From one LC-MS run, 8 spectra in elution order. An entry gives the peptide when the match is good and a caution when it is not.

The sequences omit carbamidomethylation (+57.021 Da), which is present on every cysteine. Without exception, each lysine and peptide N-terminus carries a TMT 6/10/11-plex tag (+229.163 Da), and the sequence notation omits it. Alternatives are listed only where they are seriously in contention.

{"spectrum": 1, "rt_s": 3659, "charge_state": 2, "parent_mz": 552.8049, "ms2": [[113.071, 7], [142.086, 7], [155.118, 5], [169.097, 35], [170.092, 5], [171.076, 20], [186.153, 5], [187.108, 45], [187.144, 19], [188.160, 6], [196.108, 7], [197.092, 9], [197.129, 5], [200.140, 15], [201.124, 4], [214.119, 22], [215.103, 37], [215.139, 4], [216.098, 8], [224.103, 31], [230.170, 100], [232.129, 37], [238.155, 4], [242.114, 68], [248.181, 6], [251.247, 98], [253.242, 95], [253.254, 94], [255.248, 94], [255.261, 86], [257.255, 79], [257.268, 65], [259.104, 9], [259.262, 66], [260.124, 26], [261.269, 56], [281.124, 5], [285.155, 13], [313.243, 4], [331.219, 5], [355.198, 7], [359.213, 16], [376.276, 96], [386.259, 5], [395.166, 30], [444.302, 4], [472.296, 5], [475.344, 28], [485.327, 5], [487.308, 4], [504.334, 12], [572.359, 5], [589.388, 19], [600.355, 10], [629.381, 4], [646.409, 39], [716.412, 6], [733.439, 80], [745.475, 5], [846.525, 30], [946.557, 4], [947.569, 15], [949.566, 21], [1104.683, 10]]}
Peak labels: no assignments
Proposed peptide: no reliable match

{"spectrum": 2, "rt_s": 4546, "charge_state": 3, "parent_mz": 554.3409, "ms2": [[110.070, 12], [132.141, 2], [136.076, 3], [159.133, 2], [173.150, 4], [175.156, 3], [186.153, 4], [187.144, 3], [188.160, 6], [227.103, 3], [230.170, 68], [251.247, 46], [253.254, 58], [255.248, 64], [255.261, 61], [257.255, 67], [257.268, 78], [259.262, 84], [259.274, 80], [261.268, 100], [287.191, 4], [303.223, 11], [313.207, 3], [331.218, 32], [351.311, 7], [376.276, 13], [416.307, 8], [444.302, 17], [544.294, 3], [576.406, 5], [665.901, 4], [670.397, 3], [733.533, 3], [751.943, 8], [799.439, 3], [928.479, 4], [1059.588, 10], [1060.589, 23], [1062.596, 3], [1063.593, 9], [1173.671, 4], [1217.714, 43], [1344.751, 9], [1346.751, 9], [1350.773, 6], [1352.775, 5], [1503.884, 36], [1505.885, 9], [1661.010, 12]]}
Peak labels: y1 +K = 376.276, y2 +K = 733.533, y6 = 1217.714, y7(2+) +L = 665.901, b1 +T = 331.218, b2 +L = 444.302, b4 +PE = 670.397, b5 +E = 799.439, b6 +E = 928.479, a1 = 303.223, a2 = 416.307, precursor = 1661.010, cleaved tag = 230.170
Proposed peptide: TLPEEEKK (90%)

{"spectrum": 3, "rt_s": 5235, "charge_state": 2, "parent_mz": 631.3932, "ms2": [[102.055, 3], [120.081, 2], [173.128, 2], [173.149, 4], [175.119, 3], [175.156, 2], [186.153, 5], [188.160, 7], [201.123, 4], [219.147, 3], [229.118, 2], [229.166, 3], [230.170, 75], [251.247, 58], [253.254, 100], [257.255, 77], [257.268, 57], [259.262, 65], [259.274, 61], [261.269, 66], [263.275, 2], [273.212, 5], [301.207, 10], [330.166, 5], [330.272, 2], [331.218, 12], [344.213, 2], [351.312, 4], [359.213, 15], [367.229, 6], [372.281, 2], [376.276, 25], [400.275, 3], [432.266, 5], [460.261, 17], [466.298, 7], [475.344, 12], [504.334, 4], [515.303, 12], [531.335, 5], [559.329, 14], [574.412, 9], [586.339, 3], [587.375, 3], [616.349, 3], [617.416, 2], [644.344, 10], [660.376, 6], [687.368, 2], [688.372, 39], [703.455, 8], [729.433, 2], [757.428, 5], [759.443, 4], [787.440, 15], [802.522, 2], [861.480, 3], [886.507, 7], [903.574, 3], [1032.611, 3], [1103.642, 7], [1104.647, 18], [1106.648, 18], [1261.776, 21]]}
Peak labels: y1 +K = 376.276, y2 +V = 475.344, y3 +V = 574.412, y4 +E = 703.455, y5 +V = 802.522, y6 +T = 903.574, b1 +E = 359.213, b2 +T = 460.261, b3 +V = 559.329, b4 +E = 688.372, b5 +V = 787.440, b6 +V = 886.507, a1 = 331.218, a2 = 432.266, a3 = 531.335, a4 = 660.376, a5 = 759.443, precursor = 1261.776, immonium E = 102.055, cleaved tag = 230.170
Proposed peptide: ETVEVVK (90%)
Organism: Mytilus galloprovincialis

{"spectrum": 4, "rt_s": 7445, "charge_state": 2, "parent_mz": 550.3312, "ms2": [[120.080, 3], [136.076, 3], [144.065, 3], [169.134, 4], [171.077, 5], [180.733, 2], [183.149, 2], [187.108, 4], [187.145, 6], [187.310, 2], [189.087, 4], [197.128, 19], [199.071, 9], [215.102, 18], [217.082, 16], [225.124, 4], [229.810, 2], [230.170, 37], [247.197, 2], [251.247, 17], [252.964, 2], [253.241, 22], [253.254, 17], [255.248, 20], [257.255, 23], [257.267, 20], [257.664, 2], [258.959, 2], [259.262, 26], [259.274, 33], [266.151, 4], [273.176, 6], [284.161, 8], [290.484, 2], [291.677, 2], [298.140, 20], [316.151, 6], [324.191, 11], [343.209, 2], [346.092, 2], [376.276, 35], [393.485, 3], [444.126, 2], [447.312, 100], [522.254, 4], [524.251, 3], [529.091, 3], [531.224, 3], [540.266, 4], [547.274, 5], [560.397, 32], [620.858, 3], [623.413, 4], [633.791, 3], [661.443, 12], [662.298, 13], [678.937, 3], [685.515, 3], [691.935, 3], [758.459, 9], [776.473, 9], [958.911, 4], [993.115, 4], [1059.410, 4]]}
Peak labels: no assignments
Proposed peptide: none found

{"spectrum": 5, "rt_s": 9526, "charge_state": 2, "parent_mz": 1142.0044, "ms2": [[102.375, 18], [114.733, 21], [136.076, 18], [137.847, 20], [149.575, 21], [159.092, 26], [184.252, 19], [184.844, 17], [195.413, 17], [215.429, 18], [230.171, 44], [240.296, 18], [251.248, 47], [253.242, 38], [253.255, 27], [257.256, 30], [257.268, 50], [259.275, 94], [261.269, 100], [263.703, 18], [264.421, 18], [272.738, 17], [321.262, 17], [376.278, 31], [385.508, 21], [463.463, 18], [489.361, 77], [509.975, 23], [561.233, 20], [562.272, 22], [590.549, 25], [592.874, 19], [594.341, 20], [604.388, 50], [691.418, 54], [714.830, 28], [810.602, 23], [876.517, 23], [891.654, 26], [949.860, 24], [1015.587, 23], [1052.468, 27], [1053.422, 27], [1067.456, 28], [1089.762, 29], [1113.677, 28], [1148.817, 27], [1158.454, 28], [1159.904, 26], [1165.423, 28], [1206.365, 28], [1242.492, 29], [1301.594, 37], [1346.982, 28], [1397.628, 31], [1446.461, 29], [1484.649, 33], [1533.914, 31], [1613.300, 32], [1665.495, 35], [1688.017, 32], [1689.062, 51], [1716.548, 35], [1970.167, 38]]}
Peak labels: no assignments
Proposed peptide: unassigned

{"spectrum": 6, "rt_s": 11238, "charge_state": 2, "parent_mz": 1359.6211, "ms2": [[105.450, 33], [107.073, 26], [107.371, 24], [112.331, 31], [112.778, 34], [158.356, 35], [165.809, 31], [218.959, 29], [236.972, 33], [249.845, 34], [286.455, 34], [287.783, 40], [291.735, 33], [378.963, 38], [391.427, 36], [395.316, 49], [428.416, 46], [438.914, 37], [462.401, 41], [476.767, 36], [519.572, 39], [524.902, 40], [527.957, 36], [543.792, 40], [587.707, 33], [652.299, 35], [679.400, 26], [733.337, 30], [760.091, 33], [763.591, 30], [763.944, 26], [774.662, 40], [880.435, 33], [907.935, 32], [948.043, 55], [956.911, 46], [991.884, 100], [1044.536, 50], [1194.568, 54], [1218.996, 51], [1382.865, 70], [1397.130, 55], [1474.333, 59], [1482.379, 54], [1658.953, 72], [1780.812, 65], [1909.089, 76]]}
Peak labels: no assignments
Proposed peptide: unassigned

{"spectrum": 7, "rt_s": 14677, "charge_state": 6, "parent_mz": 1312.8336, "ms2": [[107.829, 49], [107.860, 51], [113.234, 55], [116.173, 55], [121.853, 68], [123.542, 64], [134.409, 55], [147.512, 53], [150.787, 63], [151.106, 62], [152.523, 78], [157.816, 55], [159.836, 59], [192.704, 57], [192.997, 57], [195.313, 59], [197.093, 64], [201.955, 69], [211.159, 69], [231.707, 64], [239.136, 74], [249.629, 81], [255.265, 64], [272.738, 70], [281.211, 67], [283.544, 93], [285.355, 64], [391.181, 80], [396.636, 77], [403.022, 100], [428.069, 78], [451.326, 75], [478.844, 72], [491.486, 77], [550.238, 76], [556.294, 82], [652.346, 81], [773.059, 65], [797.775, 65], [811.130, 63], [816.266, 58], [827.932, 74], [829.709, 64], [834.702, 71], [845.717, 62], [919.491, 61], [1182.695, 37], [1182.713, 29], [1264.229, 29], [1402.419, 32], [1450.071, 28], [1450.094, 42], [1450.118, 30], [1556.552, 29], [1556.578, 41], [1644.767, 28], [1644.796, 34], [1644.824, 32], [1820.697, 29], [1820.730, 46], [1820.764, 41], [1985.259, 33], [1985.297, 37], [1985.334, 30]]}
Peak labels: no assignments
Proposed peptide: none found

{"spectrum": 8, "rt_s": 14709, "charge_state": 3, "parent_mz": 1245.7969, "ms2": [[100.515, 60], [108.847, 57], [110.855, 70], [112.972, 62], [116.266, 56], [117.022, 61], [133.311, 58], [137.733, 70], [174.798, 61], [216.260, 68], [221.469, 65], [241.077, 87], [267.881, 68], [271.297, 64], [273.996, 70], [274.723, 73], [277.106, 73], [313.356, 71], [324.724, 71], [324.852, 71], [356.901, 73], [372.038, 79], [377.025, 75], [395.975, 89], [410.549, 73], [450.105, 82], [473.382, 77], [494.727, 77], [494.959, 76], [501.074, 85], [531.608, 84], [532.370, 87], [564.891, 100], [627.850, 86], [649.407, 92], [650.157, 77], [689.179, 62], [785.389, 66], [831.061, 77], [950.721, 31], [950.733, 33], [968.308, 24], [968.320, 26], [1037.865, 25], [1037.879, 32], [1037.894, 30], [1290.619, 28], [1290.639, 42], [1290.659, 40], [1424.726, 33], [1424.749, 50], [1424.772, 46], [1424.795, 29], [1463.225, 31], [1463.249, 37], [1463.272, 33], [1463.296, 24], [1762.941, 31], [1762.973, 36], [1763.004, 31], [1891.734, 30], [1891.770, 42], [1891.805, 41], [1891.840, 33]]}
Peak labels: no assignments
Proposed peptide: unassigned

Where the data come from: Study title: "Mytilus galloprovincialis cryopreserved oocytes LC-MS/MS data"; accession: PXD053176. The sample was taken from Mytilus galloprovincialis. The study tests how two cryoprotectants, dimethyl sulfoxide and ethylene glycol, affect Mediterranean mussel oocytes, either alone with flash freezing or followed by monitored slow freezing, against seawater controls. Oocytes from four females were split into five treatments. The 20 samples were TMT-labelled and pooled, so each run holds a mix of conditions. Conditions of this sample: material: oocytes; multiplexed conditions: seawater control, DMSO 1.5 M, ethylene glycol 1.5 M, each cryoprotectant with flash freezing or monitored slow freezing; fraction: 3. Protease for the digest: trypsin. The peptides were measured on LTQ Orbitrap Elite.